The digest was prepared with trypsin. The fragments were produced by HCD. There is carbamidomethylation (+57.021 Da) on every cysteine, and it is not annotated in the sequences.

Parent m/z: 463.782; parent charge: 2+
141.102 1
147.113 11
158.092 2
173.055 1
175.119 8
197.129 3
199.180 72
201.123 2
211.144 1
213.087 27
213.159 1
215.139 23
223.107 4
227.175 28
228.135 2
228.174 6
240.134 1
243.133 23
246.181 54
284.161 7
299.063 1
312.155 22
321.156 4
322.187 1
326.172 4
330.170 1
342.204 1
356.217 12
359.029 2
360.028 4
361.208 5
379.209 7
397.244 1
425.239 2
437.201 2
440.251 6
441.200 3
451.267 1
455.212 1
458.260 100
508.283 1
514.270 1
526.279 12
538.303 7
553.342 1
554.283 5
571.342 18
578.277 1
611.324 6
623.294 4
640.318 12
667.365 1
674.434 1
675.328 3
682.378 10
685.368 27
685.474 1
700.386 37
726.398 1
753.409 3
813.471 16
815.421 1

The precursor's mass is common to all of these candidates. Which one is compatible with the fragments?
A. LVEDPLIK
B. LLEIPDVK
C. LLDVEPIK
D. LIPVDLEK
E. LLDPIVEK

B
Matching the b and y ions to the spectrum gives 6 for A, 9 for B, 6 for C, 4 for D and 5 for E.

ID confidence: 99%
Annotated peaks: {"y1": 147.11, "a2": 199.18, "internal-IP": 211.14, "internal-PD": 213.09, "internal-LE-28": 215.14, "b2": 227.18, "internal-LE": 243.13, "y2": 246.18, "internal-PDV": 312.16, "internal-IPD": 326.17, "b3": 356.22, "y3": 361.21, "internal-IPDV": 425.24, "y4-18": 440.25, "internal-EIPD": 455.21, "y4": 458.26, "y5": 571.34, "y6-18": 682.38, "y6": 700.39, "y7": 813.47}